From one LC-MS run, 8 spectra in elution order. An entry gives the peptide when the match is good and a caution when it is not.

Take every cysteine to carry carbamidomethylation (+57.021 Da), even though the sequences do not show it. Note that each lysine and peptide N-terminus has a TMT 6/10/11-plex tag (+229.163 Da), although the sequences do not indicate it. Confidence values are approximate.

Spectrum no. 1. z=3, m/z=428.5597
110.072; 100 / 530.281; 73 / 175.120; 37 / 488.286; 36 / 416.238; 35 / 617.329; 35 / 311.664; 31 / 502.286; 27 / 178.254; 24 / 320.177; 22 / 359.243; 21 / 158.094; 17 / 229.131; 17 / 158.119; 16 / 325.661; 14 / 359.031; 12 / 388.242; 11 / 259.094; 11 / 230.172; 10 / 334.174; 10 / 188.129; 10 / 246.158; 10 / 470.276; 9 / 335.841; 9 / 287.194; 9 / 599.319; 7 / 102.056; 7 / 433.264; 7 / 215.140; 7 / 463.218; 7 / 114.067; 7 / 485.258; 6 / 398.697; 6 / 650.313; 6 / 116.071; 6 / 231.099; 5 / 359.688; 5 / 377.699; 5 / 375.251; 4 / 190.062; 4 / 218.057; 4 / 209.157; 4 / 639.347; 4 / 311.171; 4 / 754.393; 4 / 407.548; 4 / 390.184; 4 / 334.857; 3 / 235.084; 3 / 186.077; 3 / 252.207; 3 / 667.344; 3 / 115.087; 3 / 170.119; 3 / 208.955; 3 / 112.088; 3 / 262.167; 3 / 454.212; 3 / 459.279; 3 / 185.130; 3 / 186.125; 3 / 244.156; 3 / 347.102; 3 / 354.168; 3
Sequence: GENHEEIAR (high, 99%)
Monoisotopic mass: 1282.6469 Da
Precursor mass error: +8.1 ppm
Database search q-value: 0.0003
Marked peaks:
immonium E	102.056
immonium H	110.072
immonium R-NH3	112.088
y1-NH3+	158.094
y1+	175.120
int. IA	185.130
y2-NH3+	229.131
intact tag	230.172
int. EE-CO	231.099
y2+	246.158
int. EE	259.094
b1+	287.194
b4-NH3++	325.661
b4++	334.174
y3+	359.243
y6++	377.699
a2+	388.242
b5-NH3++	390.184
b5++	398.697
b2+	416.238
b6-H2O++	454.212
b6++	463.218
y4-H2O+	470.276
y4+	488.286
a3+	502.286
b3+	530.281
y5-H2O+	599.319
y5+	617.329
a4+	639.347
b4-NH3+	650.313
b4+	667.344
y6+	754.393

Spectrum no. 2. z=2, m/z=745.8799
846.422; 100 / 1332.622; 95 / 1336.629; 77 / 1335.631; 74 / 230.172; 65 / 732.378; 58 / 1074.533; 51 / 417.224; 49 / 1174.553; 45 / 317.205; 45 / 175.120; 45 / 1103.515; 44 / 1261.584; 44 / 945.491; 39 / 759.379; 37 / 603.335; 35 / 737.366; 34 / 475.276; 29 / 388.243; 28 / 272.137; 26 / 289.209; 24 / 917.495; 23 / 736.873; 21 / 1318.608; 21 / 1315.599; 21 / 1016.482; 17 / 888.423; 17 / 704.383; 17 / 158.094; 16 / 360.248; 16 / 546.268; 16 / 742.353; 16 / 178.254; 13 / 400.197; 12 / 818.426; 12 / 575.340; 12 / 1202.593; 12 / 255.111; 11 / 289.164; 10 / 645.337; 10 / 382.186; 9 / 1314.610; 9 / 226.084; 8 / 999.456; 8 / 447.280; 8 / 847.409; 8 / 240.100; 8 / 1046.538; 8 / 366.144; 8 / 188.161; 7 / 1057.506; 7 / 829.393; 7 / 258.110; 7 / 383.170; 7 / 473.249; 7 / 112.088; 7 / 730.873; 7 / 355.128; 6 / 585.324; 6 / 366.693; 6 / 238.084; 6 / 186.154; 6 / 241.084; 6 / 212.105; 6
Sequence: SASQENVEQNR (high, 99%)
Monoisotopic mass: 1489.7324 Da
Precursor mass error: +8.6 ppm
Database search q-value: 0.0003
Marked peaks:
immonium R-NH3	112.088
y1-NH3+	158.094
y1+	175.120
intact tag	230.172
int. QE-H2O	240.100
int. QE	258.110
y2-NH3+	272.137
y2+	289.164
a1+	289.209
b1+	317.205
a2+	360.248
b2+	388.243
y3-NH3+	400.197
y3+	417.224
a3+	447.280
b3+	475.276
y4+	546.268
a4+	575.340
b4-H2O+	585.324
b4+	603.335
y5+	645.337
a5+	704.383
b5+	732.378
p-H2O++	736.873
p-NH3++	737.366
y6-NH3+	742.353
y6+	759.379
a6+	818.426
b6-NH3+	829.393
b6+	846.422
y7+	888.423
a7+	917.495
b7+	945.491
y8-NH3+	999.456
y8+	1016.482
a8+	1046.538
b8-NH3+	1057.506
b8+	1074.533
y9+	1103.515
y10+	1174.553
b9+	1202.593

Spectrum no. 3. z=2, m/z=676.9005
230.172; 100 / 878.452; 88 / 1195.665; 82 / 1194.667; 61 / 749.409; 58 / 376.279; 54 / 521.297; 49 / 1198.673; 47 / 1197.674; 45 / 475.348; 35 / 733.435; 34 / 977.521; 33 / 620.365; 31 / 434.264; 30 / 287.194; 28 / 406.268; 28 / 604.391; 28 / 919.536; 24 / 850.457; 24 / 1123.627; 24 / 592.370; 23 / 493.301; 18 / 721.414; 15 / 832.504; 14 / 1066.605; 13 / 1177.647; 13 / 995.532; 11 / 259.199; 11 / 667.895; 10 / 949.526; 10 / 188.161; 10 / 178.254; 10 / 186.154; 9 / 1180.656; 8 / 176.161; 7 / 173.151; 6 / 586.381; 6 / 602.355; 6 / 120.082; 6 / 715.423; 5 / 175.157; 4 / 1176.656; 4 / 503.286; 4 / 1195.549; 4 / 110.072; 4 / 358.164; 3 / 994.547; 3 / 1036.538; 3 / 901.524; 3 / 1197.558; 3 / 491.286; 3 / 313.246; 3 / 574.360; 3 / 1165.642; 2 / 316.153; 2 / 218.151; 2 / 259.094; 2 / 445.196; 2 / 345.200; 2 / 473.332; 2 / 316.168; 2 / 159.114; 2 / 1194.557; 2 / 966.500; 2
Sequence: GFSVEEVK (high, 99%)
Monoisotopic mass: 1351.7753 Da
Precursor mass error: +8.2 ppm
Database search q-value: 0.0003
Marked peaks:
immonium F	120.082
intact tag	230.172
int. EE	259.094
a1+	259.199
b1+	287.194
int. SVE	316.153
int. VEE	358.164
y1+	376.279
a2+	406.268
b2+	434.264
int. SVEE	445.196
y2+	475.348
a3+	493.301
b3-H2O+	503.286
b3+	521.297
y3-H2O+	586.381
a4+	592.370
b4-H2O+	602.355
y3+	604.391
b4+	620.365
p-H2O++	667.895
y4-H2O+	715.423
a5+	721.414
y4+	733.435
b5+	749.409
y5+	832.504
a6+	850.457
b6+	878.452
y6-H2O+	901.524
y6+	919.536
a7+	949.526
b7+	977.521
y7+	1066.605

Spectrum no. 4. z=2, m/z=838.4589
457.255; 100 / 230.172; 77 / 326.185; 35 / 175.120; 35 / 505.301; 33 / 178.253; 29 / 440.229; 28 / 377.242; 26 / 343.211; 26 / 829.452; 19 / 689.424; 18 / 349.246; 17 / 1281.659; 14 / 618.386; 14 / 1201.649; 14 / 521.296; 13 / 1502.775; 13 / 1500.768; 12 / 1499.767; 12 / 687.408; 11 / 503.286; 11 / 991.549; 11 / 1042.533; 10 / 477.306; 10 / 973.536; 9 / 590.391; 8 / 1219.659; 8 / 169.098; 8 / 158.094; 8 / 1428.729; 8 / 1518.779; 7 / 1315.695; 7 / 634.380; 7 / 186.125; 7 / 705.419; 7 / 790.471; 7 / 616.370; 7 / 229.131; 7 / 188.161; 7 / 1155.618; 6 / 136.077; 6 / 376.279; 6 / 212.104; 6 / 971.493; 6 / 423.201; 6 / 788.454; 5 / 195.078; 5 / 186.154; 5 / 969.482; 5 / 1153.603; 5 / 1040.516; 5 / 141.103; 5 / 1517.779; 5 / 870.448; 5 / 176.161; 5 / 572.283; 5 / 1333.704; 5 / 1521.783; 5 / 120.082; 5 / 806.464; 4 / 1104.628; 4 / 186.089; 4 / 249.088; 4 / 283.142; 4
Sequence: unassigned

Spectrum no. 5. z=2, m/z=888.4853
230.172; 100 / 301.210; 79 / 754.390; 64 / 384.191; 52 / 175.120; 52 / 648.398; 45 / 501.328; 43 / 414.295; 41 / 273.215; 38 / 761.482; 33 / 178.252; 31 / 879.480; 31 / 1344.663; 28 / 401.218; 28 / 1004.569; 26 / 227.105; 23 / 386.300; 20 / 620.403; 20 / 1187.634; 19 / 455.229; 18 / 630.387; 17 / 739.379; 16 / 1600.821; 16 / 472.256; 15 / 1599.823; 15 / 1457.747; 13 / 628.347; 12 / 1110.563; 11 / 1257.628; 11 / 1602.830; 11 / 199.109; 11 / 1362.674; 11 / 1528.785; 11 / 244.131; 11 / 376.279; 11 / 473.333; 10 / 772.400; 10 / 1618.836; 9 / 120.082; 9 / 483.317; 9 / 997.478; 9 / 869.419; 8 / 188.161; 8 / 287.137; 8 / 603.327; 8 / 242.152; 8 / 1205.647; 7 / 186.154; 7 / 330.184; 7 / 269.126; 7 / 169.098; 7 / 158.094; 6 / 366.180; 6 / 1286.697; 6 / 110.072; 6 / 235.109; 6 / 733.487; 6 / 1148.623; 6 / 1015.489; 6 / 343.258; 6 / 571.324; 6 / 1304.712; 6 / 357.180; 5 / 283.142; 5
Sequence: unknown

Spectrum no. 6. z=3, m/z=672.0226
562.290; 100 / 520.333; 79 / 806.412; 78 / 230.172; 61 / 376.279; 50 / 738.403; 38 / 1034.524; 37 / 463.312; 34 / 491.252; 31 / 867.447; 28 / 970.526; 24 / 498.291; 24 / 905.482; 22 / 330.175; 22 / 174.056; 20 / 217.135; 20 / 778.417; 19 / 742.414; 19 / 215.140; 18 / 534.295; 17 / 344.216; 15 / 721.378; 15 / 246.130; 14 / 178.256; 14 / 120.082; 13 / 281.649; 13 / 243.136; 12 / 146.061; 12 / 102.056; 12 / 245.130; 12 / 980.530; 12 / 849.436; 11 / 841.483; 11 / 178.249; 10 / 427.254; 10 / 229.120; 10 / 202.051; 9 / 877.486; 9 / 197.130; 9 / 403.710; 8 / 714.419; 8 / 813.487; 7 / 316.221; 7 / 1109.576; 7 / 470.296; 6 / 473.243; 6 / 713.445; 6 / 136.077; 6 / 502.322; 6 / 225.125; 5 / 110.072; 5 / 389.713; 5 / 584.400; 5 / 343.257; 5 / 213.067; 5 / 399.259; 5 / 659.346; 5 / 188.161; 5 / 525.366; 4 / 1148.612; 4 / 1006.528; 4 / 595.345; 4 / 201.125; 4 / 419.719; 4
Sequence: NM(ox)APFVELEW(diox)GSK (fairly high, 90%)
Monoisotopic mass: 2013.0283 Da
Precursor mass error: +8.8 ppm
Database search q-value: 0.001
Marked peaks:
immonium E	102.056
immonium F	120.082
int. VE-CO	201.125
int. EL-CO	215.140
int. PF-CO	217.135
int. EL-H2O	225.125
int. VE	229.120
intact tag	230.172
int. EL	243.136
int. PF	245.130
a1+	316.221
b1+	344.216
y1+	376.279
b2-CH4SO+	427.254
y2+	463.312
b2-H2O+	473.243
b2+	491.252
b3-CH4SO+	498.291
y3-H2O+	502.322
y3+	520.333
a3+	534.295
b3+	562.290
b4-CH4SO+	595.345
b4+	659.346
y4-NH3+	721.378
y4+	738.403
b5-CH4SO+	742.414
a5+	778.417
b5+	806.412
b6-CH4SO+	841.483
y5-H2O+	849.436
y5+	867.447
a6+	877.486
b6+	905.482
b7-CH4SO+	970.526
y6+	980.530
a7+	1006.528
b7+	1034.524
y7+	1109.576

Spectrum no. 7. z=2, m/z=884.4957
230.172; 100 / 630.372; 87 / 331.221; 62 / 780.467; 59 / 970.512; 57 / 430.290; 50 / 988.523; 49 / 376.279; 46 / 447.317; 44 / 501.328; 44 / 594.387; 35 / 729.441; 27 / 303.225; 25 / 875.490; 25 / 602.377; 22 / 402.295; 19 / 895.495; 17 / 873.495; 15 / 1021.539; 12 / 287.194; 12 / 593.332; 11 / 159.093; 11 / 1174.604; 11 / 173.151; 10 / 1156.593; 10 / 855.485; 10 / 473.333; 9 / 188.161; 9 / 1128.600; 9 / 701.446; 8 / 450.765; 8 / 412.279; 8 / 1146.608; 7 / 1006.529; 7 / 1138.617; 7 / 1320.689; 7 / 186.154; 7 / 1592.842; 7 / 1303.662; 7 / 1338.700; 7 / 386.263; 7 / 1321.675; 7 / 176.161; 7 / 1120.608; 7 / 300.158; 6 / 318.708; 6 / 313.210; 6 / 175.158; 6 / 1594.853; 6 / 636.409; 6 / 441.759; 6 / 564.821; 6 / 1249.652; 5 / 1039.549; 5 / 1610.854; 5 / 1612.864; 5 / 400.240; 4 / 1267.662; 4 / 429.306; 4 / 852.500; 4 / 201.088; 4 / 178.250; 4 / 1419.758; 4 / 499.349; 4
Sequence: none found

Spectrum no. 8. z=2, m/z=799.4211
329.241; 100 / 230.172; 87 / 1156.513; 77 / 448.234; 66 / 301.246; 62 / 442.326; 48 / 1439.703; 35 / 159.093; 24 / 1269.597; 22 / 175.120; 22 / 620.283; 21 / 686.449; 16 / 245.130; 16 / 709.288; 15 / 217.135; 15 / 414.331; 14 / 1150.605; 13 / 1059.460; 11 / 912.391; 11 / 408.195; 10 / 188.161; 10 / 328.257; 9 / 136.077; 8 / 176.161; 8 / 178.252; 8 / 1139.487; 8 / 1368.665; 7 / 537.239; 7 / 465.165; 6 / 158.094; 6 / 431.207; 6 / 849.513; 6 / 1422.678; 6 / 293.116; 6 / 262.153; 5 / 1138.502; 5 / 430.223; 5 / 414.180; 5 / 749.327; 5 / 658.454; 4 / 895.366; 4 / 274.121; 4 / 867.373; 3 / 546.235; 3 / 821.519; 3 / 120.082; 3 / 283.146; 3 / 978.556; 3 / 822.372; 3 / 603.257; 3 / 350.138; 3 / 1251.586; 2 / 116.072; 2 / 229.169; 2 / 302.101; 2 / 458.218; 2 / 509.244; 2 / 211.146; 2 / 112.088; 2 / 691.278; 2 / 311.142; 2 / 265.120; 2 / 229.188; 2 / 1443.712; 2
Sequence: VIPFYEGDWSR (high, 99%)
Monoisotopic mass: 1596.8139 Da
Precursor mass error: +8.6 ppm
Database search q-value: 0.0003
Marked peaks:
immonium R-NH3	112.088
immonium F	120.082
immonium Y	136.077
y1-NH3+	158.094
immonium W	159.093
y1+	175.120
int. IP	211.146
int. PF-CO	217.135
intact tag	230.172
int. PF	245.130
y2+	262.153
int. YE-CO	265.120
int. WS	274.121
int. FY-CO	283.146
int. YE	293.116
a1+	301.246
int. EGD	302.101
int. FY	311.142
b1+	329.241
int. YEG	350.138
int. PFY	408.195
a2+	414.331
y3-H2O+	430.223
y3-NH3+	431.207
b2+	442.326
y3+	448.234
int. YEGD	465.165
int. PFYE	537.239
y4-NH3+	546.235
y5-NH3+	603.257
y5+	620.283
a4+	658.454
b4+	686.449
int. PFYEGD	709.288
y6+	749.327
a5+	821.519
b5+	849.513
y7-NH3+	895.366
y7+	912.391
b6+	978.556
y8+	1059.460
y9-H2O+	1138.502
y9-NH3+	1139.487
b8+	1150.605
y9+	1156.513
y10-H2O+	1251.586
y10+	1269.597

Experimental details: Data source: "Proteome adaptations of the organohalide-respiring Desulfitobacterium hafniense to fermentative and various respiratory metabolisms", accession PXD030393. Sample species: Desulfitobacterium hafniense DCB-2. Cell pellets sonicated, SDS-solubilised, FASP digestion with Lys-C/trypsin, TMT10plex labelling, pooled, OFF-Gel fractionation into 12 fractions; nano RP C18 LC on Orbitrap Fusion Lumos, top-speed DDA with HCD. Experimental condition: strain: DCB-2; material: cells; extract: OFF-Gel peptide fraction; fraction: 02. Proteins were digested with trypsin. MS/MS on Orbitrap Fusion Lumos, fragmentation by HCD.